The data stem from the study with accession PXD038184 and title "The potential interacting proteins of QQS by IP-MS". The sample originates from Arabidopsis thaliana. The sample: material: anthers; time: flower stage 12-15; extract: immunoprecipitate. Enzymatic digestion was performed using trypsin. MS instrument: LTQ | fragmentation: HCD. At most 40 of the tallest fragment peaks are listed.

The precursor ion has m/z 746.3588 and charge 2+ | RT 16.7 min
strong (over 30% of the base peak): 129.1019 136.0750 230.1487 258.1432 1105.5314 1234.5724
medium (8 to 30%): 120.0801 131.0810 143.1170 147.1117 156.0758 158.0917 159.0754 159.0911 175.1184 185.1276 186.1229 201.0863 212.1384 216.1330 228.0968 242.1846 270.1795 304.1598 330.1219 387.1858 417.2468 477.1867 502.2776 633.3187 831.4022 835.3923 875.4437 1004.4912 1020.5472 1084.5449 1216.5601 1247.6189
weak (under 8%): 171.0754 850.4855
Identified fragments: 175.1184 y1 | 304.1598 y2 | 633.3187 y5 | 875.4437 y7 | 1004.4912 y8 | 1105.5314 y9 | 1234.5724 y10 | 159.0754 b1 | 258.1432 b2 | 387.1858 b3 | 158.0917 y1-NH3 | 1216.5601 y10-H2O | 131.0810 a1 | 230.1487 a2
Best match: [Carbamidomethyl]-TVETEELTVEER
Confidence: 0.75
Observed mass: 1490.703 Da